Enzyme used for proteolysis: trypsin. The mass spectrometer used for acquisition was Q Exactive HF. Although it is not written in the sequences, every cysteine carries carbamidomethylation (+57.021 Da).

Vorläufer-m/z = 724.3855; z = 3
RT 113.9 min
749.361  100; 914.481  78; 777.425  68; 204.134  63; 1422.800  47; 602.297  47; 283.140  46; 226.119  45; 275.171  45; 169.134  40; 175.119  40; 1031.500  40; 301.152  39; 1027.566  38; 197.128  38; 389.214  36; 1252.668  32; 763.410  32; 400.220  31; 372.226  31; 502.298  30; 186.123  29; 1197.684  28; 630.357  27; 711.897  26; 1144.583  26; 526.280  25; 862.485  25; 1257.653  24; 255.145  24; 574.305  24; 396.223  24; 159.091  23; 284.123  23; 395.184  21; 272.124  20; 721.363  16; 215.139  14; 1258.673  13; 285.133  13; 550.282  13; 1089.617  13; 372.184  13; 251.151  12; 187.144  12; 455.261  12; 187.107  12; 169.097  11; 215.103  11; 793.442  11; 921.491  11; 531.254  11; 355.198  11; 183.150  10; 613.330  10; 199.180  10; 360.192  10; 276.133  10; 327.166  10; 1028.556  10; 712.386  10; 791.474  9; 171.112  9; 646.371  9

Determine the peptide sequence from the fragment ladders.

The precursor at m/z 724.3855 with charge 3+ has a neutral mass of 2170.135 Da.

y series, C-terminal residue first, counted from water plus a proton (19.018):
y2 204.134: +185.116 = possibly G + K
y3 275.171: +71.037 = A
y4 389.214: +114.043 = N
y5 502.298: +113.084 = L/I
y6 630.357: +128.059 = Q
y7 777.425: +147.068 = F
y8 914.481: +137.056 = H
y9 1027.566: +113.085 = L/I
y11 1197.684: +170.118 = possibly A + V, or G + L/I
y13 1422.800: +225.116 = possibly P + Q
Last y ion to MH+: 748.34 = a gap, not read here

Reading from the N-terminal end, the b series starts at a proton (1.007):
b2 186.123: +185.116 = possibly G + K
b3 301.152: +115.029 = D
b4 400.220: +99.068 = V
b5 531.254: +131.034 = M
b6 602.297: +71.043 = A
b7 749.361: +147.064 = F
b(n) 1031.500: +282.139 = a gap, not read here
b(n) 1144.583: +113.083 = L/I
b(n) 1257.653: +113.070 = L/I

From b 1031.500, y 1197.684 and the neutral mass: 57.03 = G

Reading, N- to C-terminus: [185.116 Da]DVMAF[225.116 Da]GLLHFQLNA[185.116 Da] (unresolved stretches are given as masses). L stands for leucine or isoleucine, which have the same mass.

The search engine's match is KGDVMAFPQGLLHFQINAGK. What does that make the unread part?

- KG: calculated 185.116, observed 185.116
- PQ: calculated 225.111, observed 225.116
- GK: calculated 185.116, observed 185.116
Its calculated mass is 2170.136 Da, and the precursor gives 2170.135.

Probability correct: 99%
Matched peaks: 169.097 = b2-NH3 | 171.112 = GL internal | 186.123 = b2 | 187.107 = y2-NH3 | 204.134 = y2 | 215.103 = DV internal | 226.119 = PQ internal | 251.151 = LH internal | 272.124 = GDV internal | 275.171 = y3 | 276.133 = FQ internal | 283.140 = b3-H2O | 284.123 = b3-NH3 | 285.133 = HF internal | 301.152 = b3 | 372.184 = y4-NH3 | 372.226 = a4 | 389.214 = y4 | 396.223 = PQGL internal | 400.220 = b4 | 502.298 = y5 | 526.280 = LHFQ internal | 531.254 = b5 | 574.305 = a6 | 602.297 = b6 | 613.330 = y6-NH3 | 630.357 = y6 | 646.371 = PQGLLH internal | 711.897 = y13++ | 749.361 = b7 | 777.425 = y7 | 914.481 = y8 | 1027.566 = y9 | 1031.500 = b10 | 1144.583 = b11 | 1197.684 = y11 | 1257.653 = b12 | 1422.800 = y13